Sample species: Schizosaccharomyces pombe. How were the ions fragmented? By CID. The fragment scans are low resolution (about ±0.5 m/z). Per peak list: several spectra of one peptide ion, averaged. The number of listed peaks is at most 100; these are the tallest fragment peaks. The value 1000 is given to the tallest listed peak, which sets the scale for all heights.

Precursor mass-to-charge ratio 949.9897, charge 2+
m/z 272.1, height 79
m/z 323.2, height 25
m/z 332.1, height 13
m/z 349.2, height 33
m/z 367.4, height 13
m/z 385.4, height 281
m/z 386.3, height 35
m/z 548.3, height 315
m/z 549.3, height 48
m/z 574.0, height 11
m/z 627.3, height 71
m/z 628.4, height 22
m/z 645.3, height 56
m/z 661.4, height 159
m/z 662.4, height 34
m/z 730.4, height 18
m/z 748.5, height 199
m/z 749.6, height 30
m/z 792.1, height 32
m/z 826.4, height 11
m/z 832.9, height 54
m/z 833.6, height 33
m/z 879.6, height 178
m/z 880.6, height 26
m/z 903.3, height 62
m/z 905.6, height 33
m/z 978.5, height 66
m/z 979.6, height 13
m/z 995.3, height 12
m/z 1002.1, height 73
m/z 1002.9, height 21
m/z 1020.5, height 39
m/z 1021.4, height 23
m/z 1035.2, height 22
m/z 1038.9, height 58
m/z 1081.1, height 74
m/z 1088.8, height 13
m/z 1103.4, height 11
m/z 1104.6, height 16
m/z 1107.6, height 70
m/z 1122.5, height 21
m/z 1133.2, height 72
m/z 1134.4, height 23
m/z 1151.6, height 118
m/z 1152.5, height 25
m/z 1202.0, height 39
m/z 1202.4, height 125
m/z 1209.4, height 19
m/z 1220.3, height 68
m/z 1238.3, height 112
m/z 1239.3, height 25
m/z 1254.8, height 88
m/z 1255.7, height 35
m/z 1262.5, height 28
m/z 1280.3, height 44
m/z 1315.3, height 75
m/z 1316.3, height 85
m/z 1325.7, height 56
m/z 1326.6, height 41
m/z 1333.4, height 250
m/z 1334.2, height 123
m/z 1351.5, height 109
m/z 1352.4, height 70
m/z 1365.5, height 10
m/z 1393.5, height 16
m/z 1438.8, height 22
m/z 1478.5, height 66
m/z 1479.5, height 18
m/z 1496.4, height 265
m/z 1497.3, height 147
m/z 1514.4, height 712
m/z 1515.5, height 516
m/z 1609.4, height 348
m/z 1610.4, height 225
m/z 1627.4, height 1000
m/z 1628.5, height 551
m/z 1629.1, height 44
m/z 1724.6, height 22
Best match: SFPEIAFEVMSLYIPR
Chance of being right: 99%
Modifications: none
Formula: C90H135N19O24S
Backbone bonds with an ion: 12 of 15
Source protein: Threonine synthase (thrc, Q42598)
Position in protein: 54-69
Order not shown by the fragments: S1-F2, P3-E4, P15-R16
Peaks accounted for: y2 = 272.1, y3 = 385.4, y4 = 548.3, y5 = 661.4, y6 = 748.5, y7 = 879.6, y8 = 978.5, y9 = 1107.6, y10 = 1254.8, y11 = 1325.7, y12 = 1438.8, y14++ = 832.9, b6 = 645.3, b9 = 1020.5, b10 = 1151.6, b11 = 1238.3, b12 = 1351.5, b13 = 1514.4, b6-H2O = 627.3, b8-H2O = 903.3, b12-H2O = 1333.4, y3 iso1 = 386.3, y4 iso1 = 549.3, b6-H2O iso1 = 628.4, y5 iso1 = 662.4, y6 iso1 = 749.6, y7 iso1 = 880.6, y8 iso1 = 979.6, b9 iso1 = 1021.4, b10 iso1 = 1152.5, b11 iso1 = 1239.3, y10 iso1 = 1255.7, y11 iso1 = 1326.6, b12 iso1 = 1352.4, b13 iso1 = 1515.5